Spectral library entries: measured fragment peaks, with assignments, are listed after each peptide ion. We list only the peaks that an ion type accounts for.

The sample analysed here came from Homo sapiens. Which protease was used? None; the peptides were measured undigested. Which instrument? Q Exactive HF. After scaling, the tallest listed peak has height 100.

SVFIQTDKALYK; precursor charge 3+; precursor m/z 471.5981
{101.071, 9} = immonium Q
{101.108, 2} = immonium K
{120.081, 45} = immonium F
{129.102, 100} = y(1)-H2O
{130.086, 6} = y(1)-NH3
{136.076, 10} = immonium Y
{147.113, 9} = y(1)
{159.113, 80} = a(2)
{187.108, 10} = b(2)
{310.174, 6} = y(2)
{474.761, 7} = y(8)-H2O++
{475.257, 8} = y(8)-NH3++
{494.295, 2} = y(4)
{540.306, 4} = y(9)++
{838.467, 8} = y(7)
{948.509, 2} = y(8)-H2O
{949.495, 5} = y(8)-NH3
{966.517, 5} = y(8)
Estimated probability: 0.99